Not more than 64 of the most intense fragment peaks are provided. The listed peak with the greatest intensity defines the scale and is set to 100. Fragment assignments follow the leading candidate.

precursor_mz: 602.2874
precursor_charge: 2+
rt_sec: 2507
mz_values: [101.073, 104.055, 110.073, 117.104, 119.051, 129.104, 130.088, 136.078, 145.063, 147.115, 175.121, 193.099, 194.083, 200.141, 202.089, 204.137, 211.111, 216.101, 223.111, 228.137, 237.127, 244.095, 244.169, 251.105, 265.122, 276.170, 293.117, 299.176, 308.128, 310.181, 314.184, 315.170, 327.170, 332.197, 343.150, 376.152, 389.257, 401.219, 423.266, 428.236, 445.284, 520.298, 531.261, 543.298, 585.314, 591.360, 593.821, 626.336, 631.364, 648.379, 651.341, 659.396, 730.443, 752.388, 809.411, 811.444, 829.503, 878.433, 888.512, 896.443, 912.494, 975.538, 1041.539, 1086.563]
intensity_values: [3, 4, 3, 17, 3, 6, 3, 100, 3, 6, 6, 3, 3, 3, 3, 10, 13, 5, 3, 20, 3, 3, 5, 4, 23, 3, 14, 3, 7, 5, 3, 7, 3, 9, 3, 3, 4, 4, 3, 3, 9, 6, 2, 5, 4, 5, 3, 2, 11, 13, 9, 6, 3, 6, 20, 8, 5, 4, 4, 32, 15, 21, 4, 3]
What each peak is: {"y1": 175.121, "y2": 276.170, "y3": 389.257, "y4": 520.298, "y5": 651.341, "y6": 752.388, "y7": 809.411, "y8": 896.443, "b2": 145.063, "b3": 308.128, "y8-H2O": 878.433, "immonium M": 104.055, "immonium Y": 136.078}
Interpretation: SGYSGTMMLTR
Match confidence: 99%
Mods: none | Formula: C49H82N14O17S2 | Precursor error: +14.8 ppm | Bond coverage: 9 of 10 | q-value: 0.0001
Another precursor seems to contribute: VQSGTVWLQGK (2+, m/z 601.84): y1 147.115, y2 204.137, b2 228.137, b3 315.170, y3 332.197, y4 445.284, y5 631.364, y9 975.538

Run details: Enzyme used for proteolysis: trypsin. Peptides were fragmented with HCD and the spectra were recorded on Q Exactive HF-X.